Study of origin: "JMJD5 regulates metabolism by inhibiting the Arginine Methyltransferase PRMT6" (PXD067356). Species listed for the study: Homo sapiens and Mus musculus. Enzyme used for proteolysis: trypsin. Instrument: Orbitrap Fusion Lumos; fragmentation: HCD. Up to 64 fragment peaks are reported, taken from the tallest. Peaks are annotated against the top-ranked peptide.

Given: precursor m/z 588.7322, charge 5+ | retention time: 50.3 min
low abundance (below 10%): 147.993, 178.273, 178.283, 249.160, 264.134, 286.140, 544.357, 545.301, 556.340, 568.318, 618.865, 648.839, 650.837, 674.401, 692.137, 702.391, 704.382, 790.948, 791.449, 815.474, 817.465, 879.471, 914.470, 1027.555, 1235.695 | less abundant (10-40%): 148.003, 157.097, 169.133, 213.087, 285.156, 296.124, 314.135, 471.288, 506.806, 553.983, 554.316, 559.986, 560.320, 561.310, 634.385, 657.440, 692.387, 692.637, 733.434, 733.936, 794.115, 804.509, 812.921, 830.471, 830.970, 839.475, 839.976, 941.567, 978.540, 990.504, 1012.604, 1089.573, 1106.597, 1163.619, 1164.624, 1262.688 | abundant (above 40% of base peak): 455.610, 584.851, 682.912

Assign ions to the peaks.
* 157.097 = b2
* 213.087 = internal PD
* 285.156 = b3
* 296.124 = internal PDT-H2O
* 314.135 = internal PDT
* 455.610 = y12+++
* 471.288 = y7++
* 506.806 = y8++
* 544.357 = y4
* 556.340 = y9++
* 559.986 = y15+++
* 560.320 = y15+++ isotope
* 561.310 = internal PVGVAH
* 584.851 = y10++
* 634.385 = y11++
* 657.440 = y5
* 674.401 = y12-NH3++
* 682.912 = y12++
* 733.434 = y13++
* 733.936 = y13++ isotope
* 790.948 = y14++
* 791.449 = y14++ isotope
* 804.509 = y6
* 830.471 = y15-H2O++
* 830.970 = y15-H2O++ isotope
* 839.475 = y15++
* 839.976 = y15++ isotope
* 941.567 = y7
* 1012.604 = y8
* 1163.619 = b10
* 1164.624 = b10 isotope
* 1262.688 = b11

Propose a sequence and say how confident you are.
GVQYLIERGFVPDTPVGVAHFLLQRK, almost certain

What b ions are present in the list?
b2, b3, b10 and b11.